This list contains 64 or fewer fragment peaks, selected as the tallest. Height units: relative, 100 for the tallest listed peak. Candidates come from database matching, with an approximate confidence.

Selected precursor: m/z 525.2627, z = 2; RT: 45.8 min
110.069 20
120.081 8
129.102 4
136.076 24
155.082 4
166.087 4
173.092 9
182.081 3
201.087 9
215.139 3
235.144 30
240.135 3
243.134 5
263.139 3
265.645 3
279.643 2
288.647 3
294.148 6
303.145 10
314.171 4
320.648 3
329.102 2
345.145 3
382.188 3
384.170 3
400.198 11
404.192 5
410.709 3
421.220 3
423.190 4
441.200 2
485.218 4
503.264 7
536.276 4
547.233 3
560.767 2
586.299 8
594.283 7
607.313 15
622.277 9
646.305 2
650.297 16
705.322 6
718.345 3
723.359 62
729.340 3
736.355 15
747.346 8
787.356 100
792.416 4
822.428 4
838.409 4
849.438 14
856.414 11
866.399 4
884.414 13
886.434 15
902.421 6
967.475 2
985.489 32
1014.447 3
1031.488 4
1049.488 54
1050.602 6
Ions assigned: y6 736.355; y5 607.313; y7 849.438; b2 201.087; a2 173.092; y2 294.148; y4 536.276; y3 423.190; b3 314.171; y6-H2O 718.345
Candidates:
1. AEIEALEKM[Oxidation] - fairly confident, 90%
Molecular formula: C44H76N10O17S
Precursor error: -0.2 ppm
Share of listed intensity explained: 13%
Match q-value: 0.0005
Species: Homo sapiens
Precursor neutral mass: 1048.511 Da
Order not fixed by the main ion series: A1-E2, K8-M9
Likely interfering peptide: YVHM[Oxidation]VTHF [z=2] - y1 166.087; b2 263.139; y2 303.145; b3 400.198; y3 404.192; y4 503.264; b4 547.233; b5 646.305; y5 650.297; b6 747.346; y6 787.356; b7 884.414

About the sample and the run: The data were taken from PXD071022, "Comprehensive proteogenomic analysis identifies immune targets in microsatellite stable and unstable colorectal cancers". Sample species: Homo sapiens. Sample conditions: material: primary tumor tissue (sigmoid colon); clinical group: colon adenocarcinoma; extract: HLA class I peptides (W6/32 immunoprecipitation). The peptides were not produced by a protease digestion step. Spectra were acquired on Orbitrap Ascend.